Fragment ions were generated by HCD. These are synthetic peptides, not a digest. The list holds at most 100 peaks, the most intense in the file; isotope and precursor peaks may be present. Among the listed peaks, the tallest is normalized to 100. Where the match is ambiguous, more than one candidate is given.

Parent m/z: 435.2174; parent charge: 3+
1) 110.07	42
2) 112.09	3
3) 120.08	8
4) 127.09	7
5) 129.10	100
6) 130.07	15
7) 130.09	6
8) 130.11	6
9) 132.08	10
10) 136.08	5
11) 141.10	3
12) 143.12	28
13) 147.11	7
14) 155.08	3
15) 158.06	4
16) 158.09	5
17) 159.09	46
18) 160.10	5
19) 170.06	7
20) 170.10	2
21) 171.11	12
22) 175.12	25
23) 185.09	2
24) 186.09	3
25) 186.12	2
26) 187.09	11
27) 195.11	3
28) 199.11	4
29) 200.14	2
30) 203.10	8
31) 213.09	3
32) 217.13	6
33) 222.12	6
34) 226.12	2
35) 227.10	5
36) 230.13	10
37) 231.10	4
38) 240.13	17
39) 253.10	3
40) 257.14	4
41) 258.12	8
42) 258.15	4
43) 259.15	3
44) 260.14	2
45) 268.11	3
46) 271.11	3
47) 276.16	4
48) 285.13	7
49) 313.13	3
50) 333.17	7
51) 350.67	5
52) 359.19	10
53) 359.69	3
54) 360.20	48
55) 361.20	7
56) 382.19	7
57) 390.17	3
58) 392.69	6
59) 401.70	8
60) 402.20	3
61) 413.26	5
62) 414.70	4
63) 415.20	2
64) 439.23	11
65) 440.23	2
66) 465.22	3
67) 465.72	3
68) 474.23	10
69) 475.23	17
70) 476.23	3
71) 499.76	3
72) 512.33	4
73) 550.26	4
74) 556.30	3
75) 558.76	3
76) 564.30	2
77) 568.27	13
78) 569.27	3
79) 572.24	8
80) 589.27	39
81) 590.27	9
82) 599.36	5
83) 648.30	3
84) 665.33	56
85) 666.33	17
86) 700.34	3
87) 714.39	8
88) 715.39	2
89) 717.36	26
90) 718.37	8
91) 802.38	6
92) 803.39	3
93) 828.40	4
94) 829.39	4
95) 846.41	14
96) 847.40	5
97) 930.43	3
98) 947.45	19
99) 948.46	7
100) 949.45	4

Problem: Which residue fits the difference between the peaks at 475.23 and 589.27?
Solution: Measured gap 114.04 versus residue mass 114.04: a match to asparagine (N).

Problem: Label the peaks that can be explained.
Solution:
- y1 +R, 175.12
- y3 +GQ, 360.20
- y4 +D, 475.23
- y5 +N, 589.27
- y6 +K, 717.36
- y6 2+, 359.19
- y7 +E, 846.41
- y8 +T, 947.45
- y8 2+, 474.23
- y10 3+ +AW, 402.20
- b2 +VA, 171.11
- y1-NH3, 158.09
- y5-NH3, 572.24
- y6-NH3, 700.34
- y6-NH3 2+, 350.67
- y7-H2O, 828.40
- y7-NH3, 829.39
- y7-H2O 2+, 414.70
- y8-NH3, 930.43
- y8-H2O 2+, 465.22
- y8-NH3 2+, 465.72
- y9-NH3 2+, 558.76
- a2, 143.12
- immonium R-NH3, 112.09
- immonium W, 159.09
- immonium W isotope, 160.10
- y6 2+ isotope, 359.69
- y3 isotope, 361.20
- y7-H2O 2+ isotope, 415.20
- y4 isotope, 476.23
- y5 isotope, 590.27
- y6 isotope, 718.37
- y7 isotope, 847.40
- y8 isotope, 948.46
- y8 2nd isotope, 949.45

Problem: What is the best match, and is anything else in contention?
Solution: VAWTEKNDGQR - confident, 99%